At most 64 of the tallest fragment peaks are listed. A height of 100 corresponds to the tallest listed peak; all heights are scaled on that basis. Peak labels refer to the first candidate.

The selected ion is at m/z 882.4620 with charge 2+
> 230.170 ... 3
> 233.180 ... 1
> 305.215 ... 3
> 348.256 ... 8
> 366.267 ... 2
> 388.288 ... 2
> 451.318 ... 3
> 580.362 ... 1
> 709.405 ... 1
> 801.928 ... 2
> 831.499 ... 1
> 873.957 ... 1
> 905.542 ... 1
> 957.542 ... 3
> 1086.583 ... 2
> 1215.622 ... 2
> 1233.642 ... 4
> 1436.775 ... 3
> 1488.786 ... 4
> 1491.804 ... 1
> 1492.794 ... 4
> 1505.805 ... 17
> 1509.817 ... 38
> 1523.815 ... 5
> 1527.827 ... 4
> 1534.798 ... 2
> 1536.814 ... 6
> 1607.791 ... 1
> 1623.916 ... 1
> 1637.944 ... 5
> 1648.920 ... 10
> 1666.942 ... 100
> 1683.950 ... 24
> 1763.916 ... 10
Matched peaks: intact tag (305.215) | a1 (348.256) | y1 (451.318) | y2 (580.362) | y3 (709.405) | b5 (831.499) | precursor-NH3++ (873.957) | b7-H3PO4 (957.542) | b8-H3PO4 (1086.583) | b9-H3PO4 (1215.622) | precursor (1763.916)
Rank 1: [+304.2071]-AGLREGS[+79.9663]EEK[+304.2071] (0.90)
Calculated monoisotopic mass: 1762.9112 Da
Precursor error: -1.0 ppm
Share of listed intensity explained: 13%
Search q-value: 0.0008
Taxon: Rattus norvegicus
Precursor neutral mass: 1762.909 Da

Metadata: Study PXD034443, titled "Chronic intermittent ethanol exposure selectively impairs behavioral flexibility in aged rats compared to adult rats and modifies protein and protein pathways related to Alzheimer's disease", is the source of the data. Sample source (organism): Rattus norvegicus. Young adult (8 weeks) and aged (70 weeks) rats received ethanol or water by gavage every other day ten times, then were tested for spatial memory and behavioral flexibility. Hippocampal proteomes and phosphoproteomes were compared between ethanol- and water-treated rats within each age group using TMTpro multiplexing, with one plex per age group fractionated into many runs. Sample conditions: material: hippocampus; time: aged (70 weeks old at start); extract: phosphopeptide enrichment; tmt mix: ethanol gavage and water gavage rats; fraction: 5. The proteins underwent trypsin digestion. The measurements were made on Q Exactive HF.